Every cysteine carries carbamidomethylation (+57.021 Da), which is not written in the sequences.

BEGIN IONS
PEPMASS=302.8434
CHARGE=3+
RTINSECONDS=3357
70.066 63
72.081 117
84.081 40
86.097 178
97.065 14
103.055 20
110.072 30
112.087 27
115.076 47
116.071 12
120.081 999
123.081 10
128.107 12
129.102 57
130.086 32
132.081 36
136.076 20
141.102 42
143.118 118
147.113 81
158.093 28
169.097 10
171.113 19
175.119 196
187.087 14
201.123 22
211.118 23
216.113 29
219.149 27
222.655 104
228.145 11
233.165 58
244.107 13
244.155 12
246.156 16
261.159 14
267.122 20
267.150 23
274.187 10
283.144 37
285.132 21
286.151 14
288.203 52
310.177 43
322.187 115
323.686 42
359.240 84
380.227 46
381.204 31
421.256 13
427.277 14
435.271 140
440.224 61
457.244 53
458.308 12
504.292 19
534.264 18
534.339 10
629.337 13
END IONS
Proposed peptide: FLSDLRR
Certainty: tentative
Peaks accounted for:
m/z 120.081: Imm-F
m/z 175.119: y1
m/z 86.097: Imm-L/I
m/z 222.655: y3++
m/z 233.165: a2
m/z 380.227: y6++
m/z 323.686: y5++
m/z 158.093: y1-NH3
m/z 112.087: Imm-R-NH3
m/z 201.123: LS internal
m/z 427.277: y3-NH3
m/z 261.159: b2
m/z 629.337: y5-NH3

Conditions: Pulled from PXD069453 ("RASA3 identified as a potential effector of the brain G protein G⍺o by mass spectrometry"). The sample was sourced from Mus musculus. Protein digestion was performed with trypsin. Spectra were recorded on Q Exactive Plus using HCD fragmentation.